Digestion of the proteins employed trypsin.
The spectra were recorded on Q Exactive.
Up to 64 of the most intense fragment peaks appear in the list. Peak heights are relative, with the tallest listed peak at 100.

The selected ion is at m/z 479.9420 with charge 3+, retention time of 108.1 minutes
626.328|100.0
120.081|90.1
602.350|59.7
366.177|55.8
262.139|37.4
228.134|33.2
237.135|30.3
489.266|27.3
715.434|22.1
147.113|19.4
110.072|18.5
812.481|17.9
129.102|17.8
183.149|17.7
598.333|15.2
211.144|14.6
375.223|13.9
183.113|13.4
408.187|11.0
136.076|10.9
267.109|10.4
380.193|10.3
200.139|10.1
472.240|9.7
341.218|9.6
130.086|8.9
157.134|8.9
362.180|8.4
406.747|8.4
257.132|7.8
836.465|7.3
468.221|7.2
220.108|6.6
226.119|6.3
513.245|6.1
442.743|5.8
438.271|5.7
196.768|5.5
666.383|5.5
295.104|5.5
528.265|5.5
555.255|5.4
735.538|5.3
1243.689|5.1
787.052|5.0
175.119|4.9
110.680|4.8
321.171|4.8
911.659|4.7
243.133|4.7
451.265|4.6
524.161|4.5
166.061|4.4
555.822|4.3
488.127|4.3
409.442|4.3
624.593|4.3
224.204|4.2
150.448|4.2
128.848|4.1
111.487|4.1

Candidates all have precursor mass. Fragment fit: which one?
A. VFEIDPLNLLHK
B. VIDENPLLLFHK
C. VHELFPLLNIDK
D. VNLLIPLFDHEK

VHELFPLLNIDK (C).

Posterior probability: 99%
Explained peaks: 147.113 -> y1, 262.139 -> y2, 375.223 -> y3, 489.266 -> y4, 602.350 -> y5, 715.434 -> y6, 812.481 -> y7, 406.747 -> y7++, 237.135 -> b2, 366.177 -> b3, 626.328 -> b5, 836.465 -> b7, 129.102 -> y1-H2O, 130.086 -> y1-NH3, 472.240 -> y4-NH3, 598.333 -> a5, 183.149 -> internal PL-CO, 200.139 -> internal LN-CO, 211.144 -> internal PL, 228.134 -> internal LN, 243.133 -> internal EL, 267.109 -> internal HE, 341.218 -> internal LLN, 362.180 -> internal HEL-H2O, 380.193 -> internal HEL, 438.271 -> internal PLLN, 666.383 -> internal PLLNID, 110.072 -> imm H, 120.081 -> imm F